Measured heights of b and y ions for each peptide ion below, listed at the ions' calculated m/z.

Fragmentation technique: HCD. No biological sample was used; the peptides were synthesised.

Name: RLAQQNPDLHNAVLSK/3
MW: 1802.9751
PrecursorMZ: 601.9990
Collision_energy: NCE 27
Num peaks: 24
147.1128 795 y1
234.1448 527 y2
235.1477 131 b4++
347.2289 134 y3
356.1985 333 b6++
384.7218 394 y7++
441.2638 999 y8++
469.2881 301 b4
517.3344 155 y5
547.3036 435 y10++
587.3098 437 b10++
597.3467 171 b5
631.3774 554 y6
644.3312 314 b11++
679.8499 774 b12++
711.3896 690 b6
729.3840 967 b13++
768.4363 347 y7
785.9261 289 b14++
829.4421 622 b15++
881.5203 297 y8
923.4694 947 b8
1036.5535 196 b9
1093.6000 260 y10

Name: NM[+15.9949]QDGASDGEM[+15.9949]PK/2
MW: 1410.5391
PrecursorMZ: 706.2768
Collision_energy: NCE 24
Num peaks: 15
244.1656 833 y2
262.0856 999 b2
390.1442 300 b3
391.2010 181 y3
505.1711 256 b4
575.7377 193 y11++
577.2650 169 y5
649.2554 212 y12++
692.2920 197 y6
779.3240 445 y7
907.3826 527 y9
1021.3527 281 b10
1022.4095 596 y10
1150.4681 759 y11
1168.3882 202 b11

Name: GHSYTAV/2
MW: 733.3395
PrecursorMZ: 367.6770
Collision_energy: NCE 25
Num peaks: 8
118.0863 999 y1
189.1234 247 y2
195.0876 219 b2
282.1197 140 b3
309.1375 13 b6++
445.1830 74 b4
546.2307 285 b5
617.2678 544 b6

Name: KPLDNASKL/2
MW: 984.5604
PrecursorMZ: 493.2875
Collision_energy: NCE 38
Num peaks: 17
132.1019 315 y1
226.1550 292 b2
260.1969 713 y2
284.6581 32 b5++
339.2391 259 b3
347.2289 348 y3
418.2660 135 y4
427.7402 77 b8++
429.2400 282 y8++
454.2660 225 b4
532.3090 255 y5
639.3461 565 b6
647.3359 545 y6
726.3781 999 b7
760.4199 440 y7
854.4730 138 b8
857.4727 984 y8

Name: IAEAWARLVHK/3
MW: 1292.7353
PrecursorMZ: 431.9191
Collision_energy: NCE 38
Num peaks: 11
147.1128 999 y1
185.1284 449 b2
284.1717 843 y2
455.2745 101 y7++
490.7931 227 y8++
555.3143 171 y9++
590.8329 265 y10++
652.4253 93 y5
723.4624 365 y6
909.5417 367 y7
980.5789 486 y8

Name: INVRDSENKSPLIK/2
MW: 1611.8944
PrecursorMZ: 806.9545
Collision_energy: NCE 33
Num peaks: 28
147.1128 284 y1
228.1343 157 b2
260.1969 523 y2
327.2027 24 b3
373.2809 67 y3
470.3337 999 y4
483.3038 109 b4
528.7753 86 b9++
557.3657 246 y5
572.2913 411 b10++
598.3307 194 b5
620.8177 331 b11++
677.3597 503 b12++
685.3628 51 b6
685.4607 29 y6
693.3910 29 y12++
733.9017 453 b13++
750.4125 52 y13++
799.5036 66 y7
814.4053 240 b7
928.4483 348 b8
1015.5782 60 y9
1056.5432 709 b9
1130.6052 65 y10
1143.5753 603 b10
1240.6281 25 b11
1353.7122 155 b12
1466.7961 56 b13